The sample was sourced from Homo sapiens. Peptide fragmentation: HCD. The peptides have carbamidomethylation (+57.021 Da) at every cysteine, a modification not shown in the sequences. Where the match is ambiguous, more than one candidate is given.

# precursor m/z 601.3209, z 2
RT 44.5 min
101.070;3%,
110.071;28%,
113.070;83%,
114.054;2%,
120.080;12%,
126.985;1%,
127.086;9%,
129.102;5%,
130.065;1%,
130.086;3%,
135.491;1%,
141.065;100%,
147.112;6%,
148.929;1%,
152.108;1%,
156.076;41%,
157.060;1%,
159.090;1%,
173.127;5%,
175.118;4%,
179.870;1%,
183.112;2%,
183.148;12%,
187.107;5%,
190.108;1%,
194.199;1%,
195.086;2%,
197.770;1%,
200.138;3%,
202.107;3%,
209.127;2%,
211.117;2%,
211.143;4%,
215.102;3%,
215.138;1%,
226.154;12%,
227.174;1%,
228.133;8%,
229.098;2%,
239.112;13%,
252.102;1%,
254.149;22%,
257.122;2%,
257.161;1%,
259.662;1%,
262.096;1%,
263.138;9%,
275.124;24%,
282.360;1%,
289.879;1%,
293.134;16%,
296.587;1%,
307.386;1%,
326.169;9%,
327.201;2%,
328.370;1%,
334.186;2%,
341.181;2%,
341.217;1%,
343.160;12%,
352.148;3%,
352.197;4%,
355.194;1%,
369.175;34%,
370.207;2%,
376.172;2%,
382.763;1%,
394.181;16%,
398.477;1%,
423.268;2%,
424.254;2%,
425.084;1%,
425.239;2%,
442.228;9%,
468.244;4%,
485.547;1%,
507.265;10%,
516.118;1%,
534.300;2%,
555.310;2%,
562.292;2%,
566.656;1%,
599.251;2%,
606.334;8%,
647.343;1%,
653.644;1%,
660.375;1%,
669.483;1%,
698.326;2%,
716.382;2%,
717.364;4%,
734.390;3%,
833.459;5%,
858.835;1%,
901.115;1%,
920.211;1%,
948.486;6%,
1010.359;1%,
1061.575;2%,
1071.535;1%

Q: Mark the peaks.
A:
156.08  y1
293.13  y2
394.18  y3
507.27  y4
606.33  y5
734.39  y6
833.46  y7
948.49  y8
1061.58  y9
141.07  b1
254.15  b2
369.18  b3
468.24  b4
275.12  y2-18
376.17  y3-18
716.38  y6-18
717.36  y6-17
113.07  a1
226.15  a2
341.18  a3
187.11  internal DV-28
200.14  internal VQ-28
211.12  internal TH-28
215.10  internal DV
215.14  internal IT
228.13  internal VQ
239.11  internal TH
327.20  internal VQV
334.19  internal ITH-18
341.22  internal QVI
343.16  internal DVQ
352.20  internal ITH
442.23  internal DVQV
101.07  imm. Q
110.07  imm. H

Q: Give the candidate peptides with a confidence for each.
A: (+43.01)-PIDVQVITHH (prob. 99%)

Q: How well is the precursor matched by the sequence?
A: The theoretical value, m/z 601.3198, yields a relative error of +1.8 ppm.

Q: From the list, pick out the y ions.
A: y1, y2, y3, y4, y5, y6, y7, y8 and y9.

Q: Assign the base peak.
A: The peak at m/z 141.065 is b1: the first residue (P), charge 1+.